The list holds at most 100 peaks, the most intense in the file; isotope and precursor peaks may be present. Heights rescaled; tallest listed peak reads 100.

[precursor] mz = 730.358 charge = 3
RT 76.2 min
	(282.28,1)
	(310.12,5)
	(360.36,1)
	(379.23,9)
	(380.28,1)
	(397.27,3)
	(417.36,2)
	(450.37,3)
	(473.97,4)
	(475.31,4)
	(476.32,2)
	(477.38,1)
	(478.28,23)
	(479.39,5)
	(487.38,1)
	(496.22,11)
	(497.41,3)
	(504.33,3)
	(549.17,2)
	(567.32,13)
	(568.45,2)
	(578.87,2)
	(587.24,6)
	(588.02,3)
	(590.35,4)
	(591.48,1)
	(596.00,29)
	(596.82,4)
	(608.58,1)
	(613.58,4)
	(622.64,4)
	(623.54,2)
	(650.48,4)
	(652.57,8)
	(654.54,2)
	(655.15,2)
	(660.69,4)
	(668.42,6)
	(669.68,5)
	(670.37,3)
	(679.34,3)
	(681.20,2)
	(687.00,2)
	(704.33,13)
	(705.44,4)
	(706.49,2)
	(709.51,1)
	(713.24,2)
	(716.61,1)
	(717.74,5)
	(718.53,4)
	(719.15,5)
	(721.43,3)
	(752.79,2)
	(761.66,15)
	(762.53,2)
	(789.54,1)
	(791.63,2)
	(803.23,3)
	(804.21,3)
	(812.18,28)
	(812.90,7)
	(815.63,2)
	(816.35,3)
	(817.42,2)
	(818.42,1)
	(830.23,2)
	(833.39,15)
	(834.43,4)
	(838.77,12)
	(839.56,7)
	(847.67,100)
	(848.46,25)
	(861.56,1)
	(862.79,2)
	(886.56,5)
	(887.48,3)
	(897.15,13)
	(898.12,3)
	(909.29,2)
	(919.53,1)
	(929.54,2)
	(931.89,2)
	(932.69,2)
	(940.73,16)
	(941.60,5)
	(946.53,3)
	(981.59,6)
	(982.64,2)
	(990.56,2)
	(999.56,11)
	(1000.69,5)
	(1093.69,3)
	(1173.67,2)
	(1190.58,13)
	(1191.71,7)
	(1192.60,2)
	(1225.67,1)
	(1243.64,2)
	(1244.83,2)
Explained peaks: 475.31 -> y4, 590.35 -> y5 +D, 704.33 -> y6 +N, 833.39 -> y7 +E, 946.53 -> y8 +L, 1190.58 -> y10 +PF, 596.00 -> y10(2+), 652.57 -> y11(2+) +I, 761.66 -> y13(2+) +AM[+15.9949], 812.18 -> y14(2+) +T, 847.67 -> y15(2+) +A, 897.15 -> y16(2+) +V, 940.73 -> y17(2+) +S, 310.12 -> b3 +[-17.0265]-QVV, 397.27 -> b4 +S, 496.22 -> b5 +V, 567.32 -> b6 +A, 668.42 -> b7 +T, 886.56 -> b9 +AM[+15.9949], 999.56 -> b10 +I, 816.35 -> y7-NH3, 379.23 -> b4-H2O, 478.28 -> b5-H2O, 650.48 -> b7-H2O, 721.43 -> b8-H2O, 838.77 -> y15-H2O(2+) or y15-NH3(2+), 380.28 -> b4-H2O isotope, 476.32 -> y4 isotope, 479.39 -> b5-H2O isotope, 497.41 -> b5 isotope, 568.45 -> b6 isotope, 591.48 -> y5 isotope, 705.44 -> y6 isotope, 834.43 -> y7 isotope, 887.48 -> b9 isotope, 1000.69 -> b10 isotope, 1191.71 -> y10 isotope
Peptide: [-17.0265]-QVVSVATAM[+15.9949]IPFLENDDANR
Confidence in the match: 99%
Molecular formula: C94H149N25O33S; Bond coverage: 12 of 19; From protein: DNA-directed RNA polymerase subunit beta (rpoB, Q18CF1); Location: 638-657; Protein's organism: Clostridioides difficile; Measured neutral mass: 2188.052 Da; Residues the ladder does not order: Q1-V3, A8-M9, P11-F12, D17-R20

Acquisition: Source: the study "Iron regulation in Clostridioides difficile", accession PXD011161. Sample species: Clostridioides difficile 050-P50-2011. Sample details: material: cells (cytoplasmic proteome); genotype: wild type; treatment: low iron; dose: 0.2 µM iron; time: exponential growth phase; medium: Clostridium difficile minimal medium (CDMM). Enzyme used for proteolysis: trypsin. Fragmentation: CID; instrument: LTQ Orbitrap Elite. Fragment m/z values are accurate only to about 0.5.